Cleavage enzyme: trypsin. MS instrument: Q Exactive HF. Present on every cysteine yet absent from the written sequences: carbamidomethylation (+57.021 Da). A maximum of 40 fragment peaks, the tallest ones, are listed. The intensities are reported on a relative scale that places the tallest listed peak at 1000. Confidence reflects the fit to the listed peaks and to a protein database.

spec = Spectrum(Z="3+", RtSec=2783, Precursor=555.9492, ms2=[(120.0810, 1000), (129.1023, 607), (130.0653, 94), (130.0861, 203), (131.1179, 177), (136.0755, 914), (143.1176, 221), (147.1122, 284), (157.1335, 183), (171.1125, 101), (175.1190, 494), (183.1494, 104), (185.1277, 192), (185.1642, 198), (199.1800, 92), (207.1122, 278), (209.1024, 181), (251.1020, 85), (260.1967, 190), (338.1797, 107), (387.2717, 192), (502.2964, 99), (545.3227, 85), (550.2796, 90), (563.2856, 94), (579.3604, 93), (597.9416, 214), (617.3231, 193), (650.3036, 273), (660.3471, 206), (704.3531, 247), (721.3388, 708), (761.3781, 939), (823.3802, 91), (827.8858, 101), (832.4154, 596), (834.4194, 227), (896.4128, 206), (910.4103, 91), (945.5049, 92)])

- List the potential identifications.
  AHPSWAALAGSDDVLR, probability 0.99

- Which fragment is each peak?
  [(157.1335, "internal-AL-CO"), (175.1190, "y1+"), (185.1277, "internal-AL"), (209.1024, "b2+"), (387.2717, "y3+"), (502.2964, "y4+"), (550.2796, "parent-NH3+++"), (617.3231, "y5+"), (650.3036, "b6+"), (704.3531, "y6+"), (721.3388, "b7+"), (761.3781, "y7+"), (832.4154, "y8+"), (834.4194, "b8+"), (945.5049, "y9+")]

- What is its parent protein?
  Glycosyl transferase (FRAAL4552, Q0RH39), residues 74 to 89.